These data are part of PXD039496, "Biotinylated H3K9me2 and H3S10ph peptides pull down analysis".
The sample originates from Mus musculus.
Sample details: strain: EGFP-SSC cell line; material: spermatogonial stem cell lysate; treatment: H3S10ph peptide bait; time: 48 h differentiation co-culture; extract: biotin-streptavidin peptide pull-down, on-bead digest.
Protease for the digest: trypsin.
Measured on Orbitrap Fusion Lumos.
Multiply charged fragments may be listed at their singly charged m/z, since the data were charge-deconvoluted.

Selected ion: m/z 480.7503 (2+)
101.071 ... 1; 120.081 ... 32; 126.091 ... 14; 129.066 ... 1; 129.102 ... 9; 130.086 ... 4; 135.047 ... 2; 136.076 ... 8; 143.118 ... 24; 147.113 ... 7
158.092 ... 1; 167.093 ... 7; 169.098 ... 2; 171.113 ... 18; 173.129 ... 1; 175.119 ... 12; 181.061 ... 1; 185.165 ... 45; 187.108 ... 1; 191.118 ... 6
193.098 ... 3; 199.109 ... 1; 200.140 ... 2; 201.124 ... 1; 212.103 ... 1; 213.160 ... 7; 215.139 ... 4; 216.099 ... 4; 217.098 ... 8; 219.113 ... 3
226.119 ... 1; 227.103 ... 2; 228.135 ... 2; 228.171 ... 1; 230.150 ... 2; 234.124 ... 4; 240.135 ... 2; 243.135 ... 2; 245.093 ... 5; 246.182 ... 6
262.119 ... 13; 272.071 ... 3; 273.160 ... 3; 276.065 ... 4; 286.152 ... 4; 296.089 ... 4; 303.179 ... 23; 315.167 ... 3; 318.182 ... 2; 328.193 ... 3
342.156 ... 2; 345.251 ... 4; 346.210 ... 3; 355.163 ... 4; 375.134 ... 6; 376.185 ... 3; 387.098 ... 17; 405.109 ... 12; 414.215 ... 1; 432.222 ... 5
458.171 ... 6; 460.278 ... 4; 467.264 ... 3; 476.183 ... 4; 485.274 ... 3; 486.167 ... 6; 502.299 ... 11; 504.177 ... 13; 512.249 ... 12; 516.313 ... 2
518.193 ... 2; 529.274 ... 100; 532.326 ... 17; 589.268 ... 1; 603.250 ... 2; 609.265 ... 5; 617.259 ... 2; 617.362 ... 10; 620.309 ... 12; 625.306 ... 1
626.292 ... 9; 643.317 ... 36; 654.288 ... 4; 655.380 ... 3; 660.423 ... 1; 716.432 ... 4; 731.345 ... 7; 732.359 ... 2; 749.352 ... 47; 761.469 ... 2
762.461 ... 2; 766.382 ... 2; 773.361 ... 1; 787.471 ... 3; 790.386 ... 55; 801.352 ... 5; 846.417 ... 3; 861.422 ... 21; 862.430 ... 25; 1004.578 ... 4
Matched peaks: {"175.119": "y1", "303.179": "y2", "643.317": "y5", "790.386": "y6", "861.422": "y7", "171.113": "b2", "318.182": "b3", "432.222": "b4", "529.274": "b5", "158.092": "y1-NH3", "286.152": "y2-NH3", "625.306": "y5-H2O", "626.292": "y5-NH3", "773.361": "y6-NH3", "414.215": "b4-H2O", "512.249": "b5-NH3", "143.118": "a2", "191.118": "int AF-CO", "199.109": "int PE-CO", "212.103": "int NP", "219.113": "int AF", "227.103": "int PE", "234.124": "int FN-CO", "262.119": "int FN", "355.163": "int PEQ", "101.071": "imm(Q)", "120.081": "imm(F)"}
Best hit: VAFNPEQR
Certainty: confident
Next best: none in contention
Modifications: none | Intensity explained: 47% | Bond coverage: 7 of 7 | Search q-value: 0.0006 | Species: Mus musculus | Measured neutral mass: 959.486 Da | Order taken from the database: none